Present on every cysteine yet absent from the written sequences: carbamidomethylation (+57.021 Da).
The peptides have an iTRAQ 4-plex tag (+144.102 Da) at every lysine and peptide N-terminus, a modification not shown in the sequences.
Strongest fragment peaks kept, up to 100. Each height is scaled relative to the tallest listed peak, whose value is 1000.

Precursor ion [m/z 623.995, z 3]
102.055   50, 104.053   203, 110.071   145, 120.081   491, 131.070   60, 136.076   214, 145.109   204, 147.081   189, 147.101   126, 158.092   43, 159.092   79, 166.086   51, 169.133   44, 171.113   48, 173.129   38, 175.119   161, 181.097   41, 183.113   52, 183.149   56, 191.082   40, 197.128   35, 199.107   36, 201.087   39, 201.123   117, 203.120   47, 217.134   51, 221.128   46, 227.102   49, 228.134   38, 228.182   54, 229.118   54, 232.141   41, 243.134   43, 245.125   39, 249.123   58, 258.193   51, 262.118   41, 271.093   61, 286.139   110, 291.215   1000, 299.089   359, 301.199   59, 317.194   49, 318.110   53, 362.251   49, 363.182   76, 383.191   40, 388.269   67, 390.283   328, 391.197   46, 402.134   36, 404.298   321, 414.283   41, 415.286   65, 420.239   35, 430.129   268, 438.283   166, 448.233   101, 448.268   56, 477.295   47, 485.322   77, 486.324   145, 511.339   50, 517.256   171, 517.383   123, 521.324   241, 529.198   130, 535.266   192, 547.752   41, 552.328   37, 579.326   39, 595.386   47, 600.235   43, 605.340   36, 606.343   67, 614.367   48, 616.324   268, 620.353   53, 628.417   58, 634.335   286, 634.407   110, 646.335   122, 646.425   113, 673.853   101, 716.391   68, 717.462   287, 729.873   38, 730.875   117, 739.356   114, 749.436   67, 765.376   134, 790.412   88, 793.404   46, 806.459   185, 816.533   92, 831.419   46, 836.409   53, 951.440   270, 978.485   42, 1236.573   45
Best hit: TAMSVMADLGDLMVK (99%)
Calculated mass: 1868.9653 Da | Bonds covered: 13 of 14 | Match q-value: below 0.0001 | Source protein: 1-acyl-sn-glycerol-3-phosphate acyltransferase beta (Agpat2, Q8K3K7) | Order not fixed by the main ion series: T1-A2
Matched peaks: imm M (104.053), tag ion (145.109), internal DLG (286.139), y1+ (291.215), b2+ (317.194), internal MAD (318.110), y2+ (390.283), a3+ (420.239), b3+ (448.233), b4-H2O+ (517.256), y3+ (521.324), b4+ (535.266), a5+ (606.343), b5-H2O+ (616.324), b5+ (634.335), y4+ (634.407), y5+ (749.436), b6+ (765.376), y6+ (806.459), b7+ (836.409), b8+ (951.440), b11+ (1236.573)

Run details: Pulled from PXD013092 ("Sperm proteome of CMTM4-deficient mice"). This one is from Mus musculus. Recorded for this sample: material: sperm; itraq mix: Cmtm4 knockout and wild type. Peptides were produced with trypsin as the protease. Measurements were performed with Q Exactive as the instrument.